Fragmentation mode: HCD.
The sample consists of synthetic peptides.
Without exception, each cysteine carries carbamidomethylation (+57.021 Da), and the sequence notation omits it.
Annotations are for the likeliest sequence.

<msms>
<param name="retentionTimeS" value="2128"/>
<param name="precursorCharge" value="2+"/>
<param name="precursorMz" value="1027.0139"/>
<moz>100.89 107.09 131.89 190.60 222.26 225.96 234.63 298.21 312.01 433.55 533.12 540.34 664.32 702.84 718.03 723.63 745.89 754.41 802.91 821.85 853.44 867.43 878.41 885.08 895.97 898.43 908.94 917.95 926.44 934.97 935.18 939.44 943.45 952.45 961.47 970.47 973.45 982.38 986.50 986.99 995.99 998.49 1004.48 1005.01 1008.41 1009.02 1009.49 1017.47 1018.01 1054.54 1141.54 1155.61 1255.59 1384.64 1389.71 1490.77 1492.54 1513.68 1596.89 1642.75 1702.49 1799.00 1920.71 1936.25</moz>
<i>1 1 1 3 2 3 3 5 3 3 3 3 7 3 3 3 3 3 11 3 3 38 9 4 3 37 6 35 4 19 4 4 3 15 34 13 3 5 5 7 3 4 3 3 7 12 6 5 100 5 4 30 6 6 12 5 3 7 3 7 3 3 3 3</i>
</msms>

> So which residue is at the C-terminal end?
L/I, leucine or isoleucine.

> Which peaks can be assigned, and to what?
298.21 → b3
540.34 → b5
664.32 → y6
745.89 → b13++
802.91 → b14++
867.43 → b15++
878.41 → y15++
898.43 → y8
908.94 → b16-H2O++
917.95 → b16++
926.44 → y16-NH3++
934.97 → y16++
952.45 → b17-H2O++
961.47 → b17++
970.47 → y17++
1018.01 → precursor-H2O++
1054.54 → y9
1141.54 → y10
1155.61 → b10
1255.59 → y11
1384.64 → y12
1389.71 → b12
1490.77 → b13
1513.68 → y13
1642.75 → y14

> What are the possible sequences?
IALLEEENSRPHTNETSL
Estimated probability: 0.99

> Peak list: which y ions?
y6, y8, y9, y10, y11, y12, y13, y14, y15, y16 and y17.

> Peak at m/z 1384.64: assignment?
The signal at m/z 1384.64 corresponds to y12, namely the last 12 residues (ENSRPHTNETSL), charge 1+.

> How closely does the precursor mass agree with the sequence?
The computed m/z is 1027.0135; the error is therefore +0.4 ppm.